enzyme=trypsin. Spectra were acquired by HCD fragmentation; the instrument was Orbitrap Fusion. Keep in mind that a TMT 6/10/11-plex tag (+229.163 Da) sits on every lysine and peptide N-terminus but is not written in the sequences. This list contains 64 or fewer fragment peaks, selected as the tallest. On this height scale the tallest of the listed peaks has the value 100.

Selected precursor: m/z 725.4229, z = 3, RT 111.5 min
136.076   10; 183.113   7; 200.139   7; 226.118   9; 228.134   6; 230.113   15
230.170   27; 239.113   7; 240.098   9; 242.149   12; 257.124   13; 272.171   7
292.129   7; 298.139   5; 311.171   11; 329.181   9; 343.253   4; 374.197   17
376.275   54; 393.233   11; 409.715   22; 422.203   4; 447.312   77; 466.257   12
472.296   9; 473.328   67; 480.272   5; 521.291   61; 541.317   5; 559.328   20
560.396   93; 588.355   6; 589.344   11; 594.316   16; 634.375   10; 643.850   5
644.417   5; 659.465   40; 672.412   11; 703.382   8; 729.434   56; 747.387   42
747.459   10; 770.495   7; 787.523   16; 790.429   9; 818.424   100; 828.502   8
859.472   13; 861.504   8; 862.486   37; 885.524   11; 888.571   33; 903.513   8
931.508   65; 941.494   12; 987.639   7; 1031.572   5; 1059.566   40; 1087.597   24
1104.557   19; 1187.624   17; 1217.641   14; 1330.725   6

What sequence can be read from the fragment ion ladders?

The 3+ precursor ion, m/z 725.4229, has neutral mass 2173.247 Da.

Reading the y ions from the C-terminus, with water plus a proton (19.018) as the start:
y1 376.275: +357.257 = K(+229.16)
y2 447.312: +71.037 = A
y3 560.396: +113.084 = L/I
y4 659.465: +99.069 = V
y5 787.523: +128.058 = Q
y6 888.571: +101.048 = T
y7 987.639: +99.068 = V
MH+ exceeds the last y ion by 1186.62, corresponding to unidentified residues

b ladder (N-terminus first), start = proton (1.007):
b1 393.233: +392.226 = Y with the terminal +229.16
b2 521.291: +128.058 = Q
b4 747.387: +226.096 = a gap consistent with E + P
b5 818.424: +71.037 = A
b6 931.508: +113.084 = L/I
b7 1059.566: +128.058 = Q
b8 1187.624: +128.058 = Q

What the steps support is YQ<226.096>ALQQVTQVLAK; they leave the rest open. L is written for L/I.

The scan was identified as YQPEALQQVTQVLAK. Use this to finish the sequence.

PE accounts for the 226.096 gap (calc. 226.095).
Total: 2173.251 Da calculated, 2173.247 Da from the precursor.

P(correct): 0.99
Annotated peaks:
- immonium Y, 136.08
- int(QV-CO), 200.14
- int(QP), 226.12
- int(QV), 228.13
- int(TQ), 230.11
- cleaved tag, 230.17
- int(LQ), 242.15
- int(QQ), 257.12
- int(PEA), 298.14
- int(QVT-H2O), 311.17
- int(QVT), 329.18
- y1, 376.28
- b1, 393.23
- y2, 447.31
- b2, 521.29
- y3, 560.40
- y4, 659.47
- b4, 747.39
- y5-NH3, 770.50
- y5, 787.52
- a5, 790.43
- b5, 818.42
- y6, 888.57
- a6, 903.51
- b6, 931.51
- y7, 987.64
- a7, 1031.57
- b7, 1059.57
- b8, 1187.62